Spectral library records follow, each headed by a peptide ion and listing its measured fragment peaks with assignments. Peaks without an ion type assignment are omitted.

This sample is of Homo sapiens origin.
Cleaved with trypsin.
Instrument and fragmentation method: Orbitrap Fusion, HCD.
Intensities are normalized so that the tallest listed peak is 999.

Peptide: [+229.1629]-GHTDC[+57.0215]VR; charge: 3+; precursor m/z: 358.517
110.071 (999) (immonium H)
112.087 (94) (immonium R-NH3)
133.043 (189) (immonium C(cam))
158.092 (161) (y1-NH3)
175.119 (665) (y1)
189.087 (45) (int. TD-CO)
212.629 (444) (b2²⁺)
217.082 (54) (int. TD)
230.170 (326) (whole tag)
232.111 (274) (int. C[+57.0215]V-CO)
254.147 (94) (b3-H2O²⁺)
257.160 (132) (y2-NH3)
259.196 (237) (a1)
260.106 (79) (int. C[+57.0215]V)
263.152 (77) (b3²⁺)
274.187 (200) (y2)
276.065 (159) (int. DC[+57.0215])
287.191 (765) (b1)
311.661 (215) (b4-H2O²⁺)
320.665 (129) (b4²⁺)
352.514 (137) (prec-H2O³⁺)
377.112 (62) (int. TDC[+57.0215])
385.173 (117) (y6-H2O²⁺)
391.676 (49) (b5-H2O²⁺)
396.255 (485) (a2)
417.191 (139) (y3-NH3)
424.250 (463) (b2)
434.218 (814) (y3)
532.219 (61) (y4-NH3)
549.245 (672) (y4)
632.282 (58) (y5-H2O)
650.293 (347) (y5)
Confidence in the match: 99%

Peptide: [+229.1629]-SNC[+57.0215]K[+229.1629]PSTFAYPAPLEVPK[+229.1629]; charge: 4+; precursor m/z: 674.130
120.080 (23) (immonium F)
136.076 (91) (immonium Y)
141.102 (21) (int. PA-CO)
169.097 (34) (int. PA)
183.149 (123) (int. PL-CO)
211.144 (124) (int. PL)
230.170 (55) (whole tag)
237.168 (127) (y2²⁺)
243.134 (17) (int. LE)
340.186 (229) (int. PLE)
376.275 (100) (y1)
379.233 (16) (int. PAPL)
439.254 (48) (int. PLEV)
456.291 (43) (y6²⁺)
473.328 (999) (y2)
474.770 (72) (b4²⁺)
508.276 (32) (int. PAPLE)
572.398 (106) (y3)
608.331 (23) (b7-H2O²⁺)
617.336 (46) (b7²⁺)
690.871 (156) (b8²⁺)
701.440 (139) (y4)
726.390 (589) (b9²⁺)
807.922 (754) (b10²⁺)
814.525 (50) (y5)
856.449 (83) (b11²⁺)
891.967 (556) (b12²⁺)
911.576 (101) (y6)
997.033 (31) (b14²⁺)
1061.551 (48) (b15²⁺)
1380.736 (16) (b8)
1451.769 (29) (b9)
1614.837 (41) (b10)
1782.924 (17) (b12)
Confidence in the match: 99%

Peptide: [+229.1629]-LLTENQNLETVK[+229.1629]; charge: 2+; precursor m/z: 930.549
230.170 (730) (whole tag)
315.259 (256) (a1)
343.254 (642) (b1)
376.276 (685) (y1)
428.343 (82) (a2)
456.338 (520) (b2)
475.344 (222) (y2)
557.386 (231) (b3)
576.392 (482) (y3)
658.433 (71) (a4)
668.418 (45) (b4-H2O)
686.429 (353) (b4)
705.435 (325) (y4)
772.476 (43) (a5)
800.472 (230) (b5)
818.518 (183) (y5)
900.535 (83) (a6)
915.541 (35) (y6-NH3)
921.541 (312) (prec-H2O²⁺)
922.036 (999) (prec-NH3²⁺)
928.531 (226) (b6)
1014.584 (40) (a7)
1042.573 (294) (b7)
1060.619 (155) (y7)
1155.656 (200) (b8)
1157.646 (55) (y8-NH3)
1174.663 (265) (y8)
1256.705 (34) (a9)
1267.679 (51) (b9-NH3)
1284.700 (310) (b9)
1303.707 (199) (y9)
1367.737 (54) (b10-H2O)
1368.725 (57) (b10-NH3)
1385.747 (169) (b10)
1387.732 (56) (y10-NH3)
1404.754 (372) (y10)
1466.809 (90) (b11-H2O)
1467.800 (90) (b11-NH3)
1484.816 (142) (b11)
1500.810 (48) (y11-NH3)
1517.839 (295) (y11)
Confidence in the match: 99%

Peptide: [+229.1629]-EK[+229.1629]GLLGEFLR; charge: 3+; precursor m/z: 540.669
112.087 (33) (immonium R-NH3)
120.081 (217) (immonium F)
158.092 (68) (y1-NH3)
175.119 (516) (y1)
230.170 (195) (whole tag)
271.176 (77) (y2-NH3)
331.218 (33) (a1)
358.739 (57) (b2²⁺)
359.213 (75) (b1)
387.249 (60) (b3²⁺)
418.244 (43) (y3-NH3)
435.271 (207) (y3)
443.792 (198) (b4²⁺)
500.335 (179) (b5²⁺)
528.845 (178) (b6²⁺)
534.666 (79) (prec-H2O³⁺)
593.366 (999) (b7²⁺)
621.335 (117) (y5)
631.396 (146) (y9²⁺)
666.901 (585) (b8²⁺)
723.440 (222) (b9²⁺)
847.504 (30) (y7)
904.528 (102) (y8)
Confidence in the match: 99%

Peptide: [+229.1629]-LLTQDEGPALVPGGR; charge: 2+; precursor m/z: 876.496
175.119 (174) (y1)
230.170 (682) (whole tag)
315.259 (298) (a1)
343.254 (797) (b1)
369.188 (407) (y4-NH3)
386.214 (999) (y4)
428.343 (79) (a2)
456.338 (458) (b2)
485.284 (198) (y5)
557.387 (216) (b3)
598.367 (80) (y6)
685.446 (131) (b4)
766.454 (135) (y8)
800.472 (664) (b5)
823.479 (537) (y9)
867.491 (241) (prec-H2O²⁺)
867.989 (335) (prec-NH3²⁺)
901.518 (54) (a6)
929.514 (344) (b6)
952.521 (831) (y10)
986.535 (367) (b7)
1067.543 (220) (y11)
1154.628 (341) (b9)
1178.585 (53) (y12-NH3)
1179.588 (59) (y12-NH3 M+1)
1195.606 (263) (y12)
1239.720 (76) (a10)
1267.712 (425) (b10)
1296.654 (641) (y13)
1366.776 (553) (b11)
1409.738 (553) (y14)
Confidence in the match: 99%